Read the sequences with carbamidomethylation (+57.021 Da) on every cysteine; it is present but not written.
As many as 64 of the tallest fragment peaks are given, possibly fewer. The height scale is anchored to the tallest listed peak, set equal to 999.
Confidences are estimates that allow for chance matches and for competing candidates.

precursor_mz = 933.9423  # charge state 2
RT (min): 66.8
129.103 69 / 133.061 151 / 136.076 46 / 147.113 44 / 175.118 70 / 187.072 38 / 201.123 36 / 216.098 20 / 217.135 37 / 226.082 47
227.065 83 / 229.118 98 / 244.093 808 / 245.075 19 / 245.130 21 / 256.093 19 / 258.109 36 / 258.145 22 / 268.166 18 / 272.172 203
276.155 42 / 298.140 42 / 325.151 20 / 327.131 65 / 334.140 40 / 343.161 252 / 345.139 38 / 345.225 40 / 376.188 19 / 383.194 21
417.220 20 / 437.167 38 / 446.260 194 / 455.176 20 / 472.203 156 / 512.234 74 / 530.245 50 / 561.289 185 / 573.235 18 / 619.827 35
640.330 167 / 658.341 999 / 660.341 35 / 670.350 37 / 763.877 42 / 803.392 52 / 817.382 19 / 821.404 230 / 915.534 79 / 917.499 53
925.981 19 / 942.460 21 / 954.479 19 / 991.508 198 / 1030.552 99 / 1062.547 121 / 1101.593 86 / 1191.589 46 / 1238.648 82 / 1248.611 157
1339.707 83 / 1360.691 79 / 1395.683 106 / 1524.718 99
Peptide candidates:
* DQVEFGEAGLYPDGLEK	confident, 99%
PTMs: none
Molecular formula: C83H123N19O30
Share of listed intensity explained: 74%
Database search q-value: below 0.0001
Protein: Serine/threonine protein kinase (MXAN_1892, Q1DB36)
Residues: 365-381
Precursor neutral mass: 1865.870 Da
Stretches of unproven order: D1-Q2, G9-L10, G14-L15
Peak annotations: y1-H2O+ at 129.103; Imm-Y at 136.076; y1+ at 147.113; int GE at 187.072; int VE-CO at 201.123; a2+ at 216.098; b2-H2O+ at 226.082; b2-NH3+ at 227.065; int VE at 229.118; b2+ at 244.093; int GEA at 258.109; y2-H2O+ at 258.145; y2+ at 276.155; b3-H2O+ at 325.151; int EFG at 334.140; b3+ at 343.161; int VEF at 376.188; int PDGL at 383.194; y4+ at 446.260; b4-NH3+ at 455.176; b4+ at 472.203; int PDGLE at 512.234; y5+ at 561.289; y6-H2O+ at 640.330; y6+ at 658.341; y7-H2O+ at 803.392; y7+ at 821.404; y9+ at 991.508; y10+ at 1062.547; y11+ at 1191.589; y12+ at 1248.611; y13+ at 1395.683; y14+ at 1524.718

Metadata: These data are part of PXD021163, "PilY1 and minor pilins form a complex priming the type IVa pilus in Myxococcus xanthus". Material from Myxococcus xanthus DK 1622 was analysed. Recorded for this sample: strain: DK1622 derivative. Peptides were generated by digestion with trypsin. Instrument: Q Exactive.